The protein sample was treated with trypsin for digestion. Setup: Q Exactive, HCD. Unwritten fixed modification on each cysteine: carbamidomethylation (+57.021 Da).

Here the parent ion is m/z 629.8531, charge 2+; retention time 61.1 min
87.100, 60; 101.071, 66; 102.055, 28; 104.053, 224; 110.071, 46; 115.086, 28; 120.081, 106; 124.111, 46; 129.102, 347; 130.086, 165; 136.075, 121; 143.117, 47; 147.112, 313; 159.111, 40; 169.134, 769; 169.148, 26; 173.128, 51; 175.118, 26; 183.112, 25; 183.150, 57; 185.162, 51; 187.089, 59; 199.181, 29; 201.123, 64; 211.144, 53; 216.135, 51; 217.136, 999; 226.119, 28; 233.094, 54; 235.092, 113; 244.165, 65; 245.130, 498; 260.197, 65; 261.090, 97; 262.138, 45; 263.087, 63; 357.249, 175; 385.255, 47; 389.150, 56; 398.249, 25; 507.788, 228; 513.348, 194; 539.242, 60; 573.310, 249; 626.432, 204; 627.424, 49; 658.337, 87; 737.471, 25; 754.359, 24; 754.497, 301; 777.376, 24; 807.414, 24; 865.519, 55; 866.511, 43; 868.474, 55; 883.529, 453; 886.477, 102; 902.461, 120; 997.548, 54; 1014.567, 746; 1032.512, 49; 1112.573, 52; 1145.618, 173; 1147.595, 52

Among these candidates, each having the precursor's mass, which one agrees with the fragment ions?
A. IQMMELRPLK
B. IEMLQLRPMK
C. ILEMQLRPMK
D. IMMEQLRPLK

D: IMMEQLRPLK.

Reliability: firm
Fragment assignments:
Q immonium: 101.071
E immonium: 102.055
M immonium: 104.053
y1-H2O: 129.102
y1-NH3: 130.086
y1: 147.112
internal PL-CO: 183.150
internal PL: 211.144
a2: 217.136
internal ME-CO: 233.094
internal MM-CO: 235.092
b2: 245.130
y2: 260.197
internal ME: 261.090
internal MM: 263.087
y3: 357.249
internal MEQ: 389.150
internal QLR: 398.249
y8++: 507.788
y4: 513.348
y9++: 573.310
y5: 626.432
y6-NH3: 737.471
y6: 754.497
y7-H2O: 865.519
y7-NH3: 866.511
y7: 883.529
b7: 902.461
y8-NH3: 997.548
y8: 1014.567
b9: 1112.573
y9: 1145.618